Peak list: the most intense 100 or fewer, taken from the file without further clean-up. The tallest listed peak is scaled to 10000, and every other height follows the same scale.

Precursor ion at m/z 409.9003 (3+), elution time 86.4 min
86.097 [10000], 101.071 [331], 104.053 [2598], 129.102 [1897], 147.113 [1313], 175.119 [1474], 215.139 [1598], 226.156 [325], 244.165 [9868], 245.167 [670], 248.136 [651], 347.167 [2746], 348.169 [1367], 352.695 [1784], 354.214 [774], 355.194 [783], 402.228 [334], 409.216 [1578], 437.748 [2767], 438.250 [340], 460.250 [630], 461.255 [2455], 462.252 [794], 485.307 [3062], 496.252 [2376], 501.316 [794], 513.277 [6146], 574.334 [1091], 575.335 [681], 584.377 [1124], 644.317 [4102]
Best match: QRIDMVIQPK (prob. 99%)
Elemental formula: C53H94N16O15S
Monoisotopic mass: 1226.6805 Da
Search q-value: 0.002
Protein: Lipopolysaccharide export system protein LptA (lptA, Q88P98)
Location: 161-170
Observed mass: 1226.679 Da
Peaks accounted for:
ion	m/z
imm(L/I)	86.097
a1	101.071
imm(M)	104.053
y1-H2O	129.102
y1	147.113
y2-H2O	226.156
y2	244.165
y2 13C	245.167
b4-H2O++	248.136
y3-H2O	354.214
y3-NH3	355.194
y4	485.307
b4-NH3	496.252
b4	513.277
y5	584.377
b5	644.317

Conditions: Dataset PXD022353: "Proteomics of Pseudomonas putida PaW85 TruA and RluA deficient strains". The biological source of the sample is Pseudomonas putida KT2440. Experimental condition: strain: PaW85 (KT2440 isogenic); material: whole cells; genotype: truA deletion; medium: M9 glucose + casamino acids; time: mid-log phase. Protein digestion was performed with trypsin. The spectra were recorded on LTQ Orbitrap XL.